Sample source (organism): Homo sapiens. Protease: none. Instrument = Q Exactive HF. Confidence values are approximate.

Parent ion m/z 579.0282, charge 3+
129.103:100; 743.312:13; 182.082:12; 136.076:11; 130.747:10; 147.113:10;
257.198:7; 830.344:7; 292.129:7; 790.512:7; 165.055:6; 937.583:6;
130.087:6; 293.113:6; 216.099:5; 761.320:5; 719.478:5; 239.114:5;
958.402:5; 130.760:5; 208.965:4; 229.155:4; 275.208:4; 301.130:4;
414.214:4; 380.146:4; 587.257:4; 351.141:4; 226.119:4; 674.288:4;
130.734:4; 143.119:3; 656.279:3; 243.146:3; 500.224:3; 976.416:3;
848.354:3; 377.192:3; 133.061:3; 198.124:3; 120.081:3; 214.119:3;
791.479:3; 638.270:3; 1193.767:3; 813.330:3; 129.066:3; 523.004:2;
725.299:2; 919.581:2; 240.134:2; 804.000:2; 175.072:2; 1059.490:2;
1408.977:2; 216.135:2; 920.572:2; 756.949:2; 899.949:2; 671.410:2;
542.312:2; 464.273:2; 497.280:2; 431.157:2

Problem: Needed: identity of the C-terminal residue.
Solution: Lysine, symbol K.

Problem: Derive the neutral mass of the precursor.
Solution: 1734.063 Da, i.e. (m/z − 1.00728) × 3.

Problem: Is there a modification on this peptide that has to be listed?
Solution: No modifications to list.

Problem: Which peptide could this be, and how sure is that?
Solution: KNWLKKFASKTKKK
Certainty: 99%
Other contenders: none in contention

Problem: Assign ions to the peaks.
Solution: imm. F at 120.08, y1-18 at 129.10, y1-17 at 130.09, y1 at 147.11, b2-17 at 226.12, b2 at 243.15, y2-18 at 257.20, y2 at 275.21, b4 at 542.31, y6 at 719.48, y7 at 790.51, y13^2 at 804.00, y8-18 at 919.58, y8-17 at 920.57, y8 at 937.58, y10 at 1193.77

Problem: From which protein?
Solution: Putative ribosome-binding factor A, mitochondrial (RBFA, Q8N0V3), residues 42 to 55.

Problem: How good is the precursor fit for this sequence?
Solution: The expected m/z is 579.0296, making the error -2.3 ppm.

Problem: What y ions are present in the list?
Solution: y1, y2, y6, y7, y8, y10 and y13.

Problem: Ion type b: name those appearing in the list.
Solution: b2 and b4.